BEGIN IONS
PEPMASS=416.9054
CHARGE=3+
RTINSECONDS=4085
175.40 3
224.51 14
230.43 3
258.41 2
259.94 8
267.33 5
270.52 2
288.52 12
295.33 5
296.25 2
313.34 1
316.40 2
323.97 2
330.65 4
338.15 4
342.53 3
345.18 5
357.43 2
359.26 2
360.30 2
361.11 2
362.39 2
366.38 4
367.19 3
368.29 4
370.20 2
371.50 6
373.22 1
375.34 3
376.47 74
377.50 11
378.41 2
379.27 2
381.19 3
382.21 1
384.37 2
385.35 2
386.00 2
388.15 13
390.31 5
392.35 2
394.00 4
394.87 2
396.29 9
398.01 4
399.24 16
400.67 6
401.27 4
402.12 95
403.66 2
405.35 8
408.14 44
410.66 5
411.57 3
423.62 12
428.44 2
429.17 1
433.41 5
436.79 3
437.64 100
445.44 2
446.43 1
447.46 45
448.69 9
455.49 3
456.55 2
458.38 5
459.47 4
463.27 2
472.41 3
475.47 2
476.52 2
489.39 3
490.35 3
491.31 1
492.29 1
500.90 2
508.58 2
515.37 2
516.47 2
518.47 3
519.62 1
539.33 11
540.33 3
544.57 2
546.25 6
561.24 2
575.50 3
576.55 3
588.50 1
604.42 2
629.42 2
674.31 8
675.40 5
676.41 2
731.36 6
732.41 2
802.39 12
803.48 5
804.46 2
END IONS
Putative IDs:
- M(ox)HLYLGAAK(tmt), probability 80%
Neutral mass: 1247.694 Da
Labelled peaks:
* 224.51 = y2²⁺
* 288.52 = y4²⁺
* 376.47 = y1
* 377.50 = y1+i
* 402.12 = b7²⁺
* 437.64 = b8²⁺
* 447.46 = y2
* 561.24 = b4
* 674.31 = b5
* 731.36 = b6
* 732.41 = b6+i
* 802.39 = b7
* 803.48 = b7+i

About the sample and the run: Material from Mus musculus was analysed. Conditions of this sample: strain: C2C12; material: myoblast cells; treatment: APEX-galectin-1 proximity labeling; extract: streptavidin enrichment of biotinylated proteins. Proteolytic enzyme: trypsin. Precursors were fragmented using CID; instrument: Orbitrap Fusion. MS2 resolution: low (0.5 m/z tolerance).